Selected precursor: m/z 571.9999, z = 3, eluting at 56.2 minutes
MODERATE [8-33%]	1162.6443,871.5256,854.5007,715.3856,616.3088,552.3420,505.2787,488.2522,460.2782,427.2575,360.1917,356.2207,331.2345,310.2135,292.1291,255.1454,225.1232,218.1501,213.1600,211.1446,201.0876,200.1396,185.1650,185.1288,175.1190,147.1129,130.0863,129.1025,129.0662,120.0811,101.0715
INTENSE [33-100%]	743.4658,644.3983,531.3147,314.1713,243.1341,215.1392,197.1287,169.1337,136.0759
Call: EILPVYQQVLAELAK (prob. 0.99)
PTMs: none | Calculated monoisotopic mass: 1712.9713 Da | Precursor error: +3.8 ppm | Bonds covered: 11 of 14 | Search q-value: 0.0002 | Observed mass: 1712.978 Da
Interpreted peaks: 101.0715 = Imm-Q, 129.1025 = y1-H2O+, 130.0863 = y1-NH3+, 136.0759 = Imm-Y, 147.1129 = y1+, 169.1337 = internal-PV-CO, 185.1288 = internal-LA, 185.1650 = internal-VL-CO, 197.1287 = internal-PV, 200.1396 = y2-H2O+, 201.0876 = internal-AE, 211.1446 = internal-LP, 213.1600 = internal-VL, 215.1392 = a2+, 218.1501 = y2+, 225.1232 = b2-H2O+, 243.1341 = b2+, 292.1291 = internal-YQ, 310.2135 = internal-LPV, 314.1713 = internal-LAE, 331.2345 = y3+, 356.2207 = b3+, 360.1917 = internal-PVY, 427.2575 = y8-H2O++, 460.2782 = y4+, 488.2522 = internal-PVYQ, 531.3147 = y5+, 552.3420 = b5+, 616.3088 = internal-PVYQQ, 644.3983 = y6+, 743.4658 = y7+, 854.5007 = y8-NH3+, 871.5256 = y8+, 1162.6443 = y10+

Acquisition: Digestion was done with trypsin. Acquisition instrument: Q Exactive.